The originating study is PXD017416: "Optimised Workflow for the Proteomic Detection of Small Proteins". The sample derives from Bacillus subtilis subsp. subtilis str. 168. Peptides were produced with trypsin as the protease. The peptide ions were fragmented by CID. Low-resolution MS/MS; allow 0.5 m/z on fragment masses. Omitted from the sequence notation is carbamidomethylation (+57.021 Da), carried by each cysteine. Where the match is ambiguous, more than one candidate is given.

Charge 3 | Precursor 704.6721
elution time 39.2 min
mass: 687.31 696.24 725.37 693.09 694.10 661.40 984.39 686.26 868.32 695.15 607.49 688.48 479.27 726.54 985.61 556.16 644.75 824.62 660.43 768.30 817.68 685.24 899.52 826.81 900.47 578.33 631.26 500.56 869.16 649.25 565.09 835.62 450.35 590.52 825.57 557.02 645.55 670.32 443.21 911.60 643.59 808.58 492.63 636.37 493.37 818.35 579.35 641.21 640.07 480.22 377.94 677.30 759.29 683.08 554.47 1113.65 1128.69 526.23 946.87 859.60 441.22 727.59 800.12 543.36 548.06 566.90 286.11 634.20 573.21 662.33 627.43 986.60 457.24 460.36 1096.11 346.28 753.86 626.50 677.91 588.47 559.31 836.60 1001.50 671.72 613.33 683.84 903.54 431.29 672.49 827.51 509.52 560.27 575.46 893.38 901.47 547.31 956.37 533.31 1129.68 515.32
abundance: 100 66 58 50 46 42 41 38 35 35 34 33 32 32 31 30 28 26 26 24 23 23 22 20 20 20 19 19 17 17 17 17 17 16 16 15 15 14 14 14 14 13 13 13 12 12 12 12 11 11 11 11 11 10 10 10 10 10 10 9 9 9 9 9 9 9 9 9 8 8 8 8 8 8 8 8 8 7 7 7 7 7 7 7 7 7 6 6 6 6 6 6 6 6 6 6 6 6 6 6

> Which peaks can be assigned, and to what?
479.27  y5
578.33  y6
725.37  y7
824.62  y8
984.39  y9
607.49  y11 2+
686.26  y13 2+
835.62  y16 2+
443.21  b4
899.52  b9
450.35  b9 2+
1128.69  b11
565.09  b11 2+
644.75  b12 2+
817.68  b15 2+
868.32  b16 2+
911.60  b17 2+
286.11  a3
480.22  y5 isotope
726.54  y7 isotope
825.57  y8 isotope
1129.68  b11 isotope

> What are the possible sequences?
KNAEPNSSATQCVFVTSSGK
Chance of being right: 99%